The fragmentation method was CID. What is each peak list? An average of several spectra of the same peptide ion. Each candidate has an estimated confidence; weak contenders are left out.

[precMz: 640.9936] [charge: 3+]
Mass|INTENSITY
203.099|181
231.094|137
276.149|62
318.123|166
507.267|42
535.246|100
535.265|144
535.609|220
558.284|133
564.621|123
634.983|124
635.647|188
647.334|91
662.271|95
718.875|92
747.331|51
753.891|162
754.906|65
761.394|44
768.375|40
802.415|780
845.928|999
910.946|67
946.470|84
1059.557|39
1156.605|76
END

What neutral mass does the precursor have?
1919.959 Da, i.e. (m/z − 1.00728) × 3.

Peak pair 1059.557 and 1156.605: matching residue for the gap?
The gap is 97.048, which matches proline (P), residue mass 97.053.

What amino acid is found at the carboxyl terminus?
Lysine, K.

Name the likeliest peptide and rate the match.
- TESPAAAHPIGQGSLDLEK [near certain]

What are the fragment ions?
845.928 = y17++; 802.415 = y16++; 203.099 = a2; 318.123 = b3; 753.891 = y15++; 231.094 = b2; 634.983 = parent-H2O+++; 647.334 = y12++; 946.470 = y9; 1156.605 = y11; 276.149 = y2; 747.331 = b8-H2O; 761.394 = y7; 1059.557 = y10